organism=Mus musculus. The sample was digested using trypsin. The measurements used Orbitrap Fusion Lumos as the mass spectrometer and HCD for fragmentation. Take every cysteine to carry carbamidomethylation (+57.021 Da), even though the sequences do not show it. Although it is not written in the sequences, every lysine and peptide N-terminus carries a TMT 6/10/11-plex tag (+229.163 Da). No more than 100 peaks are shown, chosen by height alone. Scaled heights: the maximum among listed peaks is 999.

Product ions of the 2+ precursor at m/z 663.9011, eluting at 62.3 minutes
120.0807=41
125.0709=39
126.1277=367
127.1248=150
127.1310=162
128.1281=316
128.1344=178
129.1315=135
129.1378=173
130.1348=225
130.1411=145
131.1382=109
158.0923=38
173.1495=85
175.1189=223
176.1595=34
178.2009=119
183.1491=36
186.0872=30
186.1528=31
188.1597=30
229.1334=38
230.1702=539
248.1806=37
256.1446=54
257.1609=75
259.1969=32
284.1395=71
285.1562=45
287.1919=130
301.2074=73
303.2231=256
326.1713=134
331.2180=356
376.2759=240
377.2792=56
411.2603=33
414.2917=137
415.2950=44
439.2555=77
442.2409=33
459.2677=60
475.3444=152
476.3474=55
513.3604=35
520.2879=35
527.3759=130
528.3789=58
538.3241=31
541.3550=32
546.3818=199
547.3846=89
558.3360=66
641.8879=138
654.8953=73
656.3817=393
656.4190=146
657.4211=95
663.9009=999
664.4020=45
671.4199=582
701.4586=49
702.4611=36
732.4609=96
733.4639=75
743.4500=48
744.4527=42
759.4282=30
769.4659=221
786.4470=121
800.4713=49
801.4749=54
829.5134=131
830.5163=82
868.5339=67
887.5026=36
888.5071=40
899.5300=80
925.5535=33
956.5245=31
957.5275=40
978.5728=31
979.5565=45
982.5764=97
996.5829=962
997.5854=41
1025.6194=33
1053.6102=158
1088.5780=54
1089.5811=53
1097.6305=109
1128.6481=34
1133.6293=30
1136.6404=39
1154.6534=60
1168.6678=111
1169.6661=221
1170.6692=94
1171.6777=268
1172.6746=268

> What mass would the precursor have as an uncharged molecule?
1325.788 Da, which is the difference m/z − 1.00728 multiplied by 2.

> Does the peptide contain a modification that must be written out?
None to report.

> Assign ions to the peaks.
y_1: 175.1189
y_5: 459.2677
y_6: 558.3360
y_7: 671.4199
y_8: 786.4470
y_9: 899.5300
y_10: 996.5829
b_1: 331.2180
b_3: 541.3550
b_4: 656.3817
b_5: 769.4659
b_6: 868.5339
b_7: 925.5535
b_8: 982.5764
b_9: 1053.6102
y_1-17: 158.0923
y_2-17: 257.1609
y_5-17: 442.2409
y_10-18: 978.5728
y_10-17: 979.5565
a_1: 303.2231
a_3: 513.3604
a_9: 1025.6194
parent-18^2: 654.8953
parent^2: 663.9009
int GGA: 186.0872
int VGGA: 285.1562
int PLD: 326.1713
int PLDL: 439.2555
int PLDLV: 538.3241
intact tag: 230.1702
reporter ion: 126.1277
reporter ion: 127.1248
reporter ion: 127.1310
reporter ion: 128.1281
reporter ion: 128.1344
reporter ion: 129.1315
reporter ion: 129.1378
reporter ion: 130.1348
reporter ion: 130.1411
reporter ion: 131.1382
parent^2+i: 664.4020
y_10+i: 997.5854

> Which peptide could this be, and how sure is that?
TPLDLVGGAVR
Probability correct: 99%

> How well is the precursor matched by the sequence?
The mass error is +0.5 ppm, as the calculated m/z is 663.9008.

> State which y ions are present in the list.
y1, y5, y6, y7, y8, y9 and y10.